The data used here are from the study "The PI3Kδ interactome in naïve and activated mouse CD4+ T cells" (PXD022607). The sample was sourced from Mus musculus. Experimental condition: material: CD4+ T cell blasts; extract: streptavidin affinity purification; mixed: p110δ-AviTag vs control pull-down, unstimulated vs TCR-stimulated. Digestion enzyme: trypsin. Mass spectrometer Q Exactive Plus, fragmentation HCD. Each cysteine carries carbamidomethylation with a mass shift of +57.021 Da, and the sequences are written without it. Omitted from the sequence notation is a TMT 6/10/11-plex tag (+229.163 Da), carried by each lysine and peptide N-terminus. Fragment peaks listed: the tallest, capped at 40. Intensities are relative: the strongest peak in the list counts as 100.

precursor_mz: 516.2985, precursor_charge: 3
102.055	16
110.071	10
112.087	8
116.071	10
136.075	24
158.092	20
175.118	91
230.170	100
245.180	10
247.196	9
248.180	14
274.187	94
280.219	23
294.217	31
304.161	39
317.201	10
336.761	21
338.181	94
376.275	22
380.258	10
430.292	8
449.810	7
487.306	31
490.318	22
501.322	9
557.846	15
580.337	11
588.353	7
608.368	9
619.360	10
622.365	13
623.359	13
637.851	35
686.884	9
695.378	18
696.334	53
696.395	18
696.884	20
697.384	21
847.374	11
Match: KLPTSEEER (confidence 99%)
Chemical formula: C61[13C]8H117N15[15N]2O22
Bond coverage: 6 of 8
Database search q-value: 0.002
Observed mass: 1545.874 Da
Ions assigned:
ion	m/z
y1	175.12
y2	304.16
y7	847.37
b1^2+	294.22
b4^2+	449.81
b6^2+	557.85
b7^2+	622.37
b8^2+	686.88
y1-NH3	158.09
imm. E	102.06
imm. R-NH3	112.09
tag ion	230.17